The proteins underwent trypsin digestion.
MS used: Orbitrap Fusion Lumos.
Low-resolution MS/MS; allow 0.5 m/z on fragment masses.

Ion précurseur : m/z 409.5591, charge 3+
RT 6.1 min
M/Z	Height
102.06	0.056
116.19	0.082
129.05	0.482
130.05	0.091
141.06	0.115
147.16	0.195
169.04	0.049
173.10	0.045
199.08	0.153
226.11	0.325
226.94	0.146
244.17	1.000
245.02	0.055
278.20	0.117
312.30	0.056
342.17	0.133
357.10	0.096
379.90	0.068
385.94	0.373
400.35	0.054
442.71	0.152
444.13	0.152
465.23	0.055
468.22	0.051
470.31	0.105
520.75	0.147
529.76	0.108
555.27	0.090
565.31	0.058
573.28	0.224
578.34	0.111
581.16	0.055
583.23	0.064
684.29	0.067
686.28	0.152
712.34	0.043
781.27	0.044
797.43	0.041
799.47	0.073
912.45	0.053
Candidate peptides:
1. APEDKIESLPK (prob. 99%)
Calculated mass: 1225.6554 Da; Mass error: +0.0 ppm; Bonds covered: 9 of 10; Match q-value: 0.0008; Stretches of unproven order: D4-K5
Annotated peaks: 244.17 y2, 129.05 y1-18, 385.94 y10^3, 226.11 y2-18, 573.28 y5, 147.16 y1, 686.28 y6, 444.13 y4, 520.75 y9-18^2, 278.20 y5-18^2, 141.06 a2, 578.34 y10^2, 529.76 y9^2, 357.10 y3, 555.27 y5-18, 465.23 y8^2, 912.45 y8-17, 169.04 b2, 797.43 y7-17